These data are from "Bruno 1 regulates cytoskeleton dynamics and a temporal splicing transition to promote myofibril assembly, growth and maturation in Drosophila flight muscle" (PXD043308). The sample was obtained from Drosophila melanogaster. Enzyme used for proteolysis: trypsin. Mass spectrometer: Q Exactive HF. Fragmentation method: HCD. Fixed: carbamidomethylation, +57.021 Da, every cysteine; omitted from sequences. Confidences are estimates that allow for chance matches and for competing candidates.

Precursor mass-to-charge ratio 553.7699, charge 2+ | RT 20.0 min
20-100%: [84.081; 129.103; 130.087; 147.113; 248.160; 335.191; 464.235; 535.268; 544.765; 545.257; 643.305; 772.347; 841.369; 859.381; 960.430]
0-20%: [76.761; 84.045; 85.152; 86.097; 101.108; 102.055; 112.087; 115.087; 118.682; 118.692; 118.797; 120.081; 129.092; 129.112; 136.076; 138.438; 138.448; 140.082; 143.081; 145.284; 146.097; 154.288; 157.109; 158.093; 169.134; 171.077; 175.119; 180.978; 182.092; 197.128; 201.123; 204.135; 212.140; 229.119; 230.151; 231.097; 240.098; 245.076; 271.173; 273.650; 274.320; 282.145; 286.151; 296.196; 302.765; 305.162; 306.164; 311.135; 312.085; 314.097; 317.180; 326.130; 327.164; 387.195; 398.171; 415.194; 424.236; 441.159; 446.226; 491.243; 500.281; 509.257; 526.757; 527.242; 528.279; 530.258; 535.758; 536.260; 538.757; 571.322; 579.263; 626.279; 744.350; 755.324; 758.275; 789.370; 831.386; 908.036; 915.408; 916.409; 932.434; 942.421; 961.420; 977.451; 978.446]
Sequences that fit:
1) REEIDESTK 0.99
Mods: none; Matched intensity: 75%; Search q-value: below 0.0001; Organism: Drosophila melanogaster; Neutral mass: 1105.525 Da
Peak assignments: 84.045 -> Imm-E-H2O, 84.081 -> Imm-K-NH3, 86.097 -> Imm-L/I, 101.108 -> Imm-K, 102.055 -> Imm-E, 112.087 -> Imm-R-NH3, 129.103 -> y1-H2O, 129.112 -> a1, 130.087 -> y1-NH3, 147.113 -> y1, 201.123 -> internal-ID-CO, 229.119 -> internal-ID, 230.151 -> y2-H2O, 245.076 -> internal-DE, 248.160 -> y2, 286.151 -> b2, 317.180 -> y3-H2O, 335.191 -> y3, 387.195 -> a3, 398.171 -> b3-NH3, 415.194 -> b3, 446.226 -> y4-H2O, 464.235 -> y4, 500.281 -> a4, 528.279 -> b4, 544.765 -> precursor-H2O++, 545.257 -> precursor-NH3++, 579.263 -> y5, 626.279 -> b5-NH3, 643.305 -> b5, 744.350 -> a6, 755.324 -> b6-NH3, 772.347 -> b6, 831.386 -> a7, 841.369 -> b7-H2O, 859.381 -> b7, 932.434 -> a8, 942.421 -> b8-H2O, 960.430 -> b8